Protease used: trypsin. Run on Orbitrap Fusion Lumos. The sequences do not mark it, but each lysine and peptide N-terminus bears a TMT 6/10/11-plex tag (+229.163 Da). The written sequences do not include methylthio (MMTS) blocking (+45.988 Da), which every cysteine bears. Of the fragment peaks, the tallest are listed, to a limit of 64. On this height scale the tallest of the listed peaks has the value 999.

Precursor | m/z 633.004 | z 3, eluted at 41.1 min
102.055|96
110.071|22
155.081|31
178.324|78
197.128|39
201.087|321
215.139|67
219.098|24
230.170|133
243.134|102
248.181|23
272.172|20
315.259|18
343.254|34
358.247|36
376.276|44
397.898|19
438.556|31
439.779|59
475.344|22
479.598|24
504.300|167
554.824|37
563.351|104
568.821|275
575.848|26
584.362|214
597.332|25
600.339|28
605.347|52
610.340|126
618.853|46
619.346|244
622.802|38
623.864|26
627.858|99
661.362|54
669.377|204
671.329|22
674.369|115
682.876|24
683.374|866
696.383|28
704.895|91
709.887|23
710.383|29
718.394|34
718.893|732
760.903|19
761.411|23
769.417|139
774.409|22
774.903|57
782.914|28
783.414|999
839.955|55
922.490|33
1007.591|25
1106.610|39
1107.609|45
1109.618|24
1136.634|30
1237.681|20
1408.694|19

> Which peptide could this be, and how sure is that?
QKYEETQAELEA
Posterior probability: 0.99

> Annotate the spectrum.
102.055 = imm E; 201.087 = y2-H2O; 215.139 = int(EL-CO); 219.098 = y2; 230.170 = intact tag; 243.134 = int(EL); 358.247 = b2²⁺; 439.779 = b3²⁺; 504.300 = b4²⁺; 568.821 = b5²⁺; 610.340 = b6-H2O²⁺; 619.346 = b6²⁺; 674.369 = b7-H2O²⁺; 683.374 = b7²⁺; 709.887 = b8-H2O²⁺; 710.383 = b8-NH3²⁺; 718.893 = b8²⁺; 774.409 = b9-H2O²⁺; 774.903 = b9-NH3²⁺; 783.414 = b9²⁺; 839.955 = b10²⁺; 1007.591 = b4; 1136.634 = b5; 1237.681 = b6